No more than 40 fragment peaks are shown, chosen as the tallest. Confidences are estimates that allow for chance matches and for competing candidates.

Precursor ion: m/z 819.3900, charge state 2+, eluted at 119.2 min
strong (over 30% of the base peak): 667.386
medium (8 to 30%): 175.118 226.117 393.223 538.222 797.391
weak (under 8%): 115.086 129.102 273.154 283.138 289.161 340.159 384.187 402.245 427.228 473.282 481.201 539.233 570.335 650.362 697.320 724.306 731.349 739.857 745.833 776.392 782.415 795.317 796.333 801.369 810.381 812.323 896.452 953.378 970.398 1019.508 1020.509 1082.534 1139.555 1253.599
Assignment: TGPQNGWNDPPALNR picked at isotope +1
Chance of being right: 0.90
Modifications: none; Protein: Protein transport protein Sec31A (SEC31A, O94979); Position in protein: 989-1003; Protein's organism: Homo sapiens; Observed mass: 1636.765 Da (M+1 peak); Order not fixed by the main ion series: T1-G2, P3-Q4
Annotated peaks:
y(6): 667.386
internal PQ: 226.117
y(1): 175.118
b(6)-NH3: 538.222
precursor-NH3^2: 810.381
y(3): 402.245
y(10): 1139.555
y(13)^2: 739.857
y(5): 570.335
b(5)-NH3: 481.201
y(2): 289.161
y(8): 896.452
y(11): 1253.599
y(6)-NH3: 650.362
y(13)-NH3^2: 731.349
b(9): 970.398
y(9): 1082.534
b(4): 384.187
internal PQN: 340.159
b(9)-NH3: 953.378
y(7): 782.415
y(4): 473.282
b(7)-NH3: 724.306
internal GPQ: 283.138

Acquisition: The sample analysed here came from Homo sapiens. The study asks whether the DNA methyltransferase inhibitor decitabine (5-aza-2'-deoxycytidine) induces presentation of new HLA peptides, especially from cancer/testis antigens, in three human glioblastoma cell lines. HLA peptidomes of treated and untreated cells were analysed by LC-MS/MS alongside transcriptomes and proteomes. Experimental condition: material: glioblastoma cell line cells. The method of fragmentation was HCD.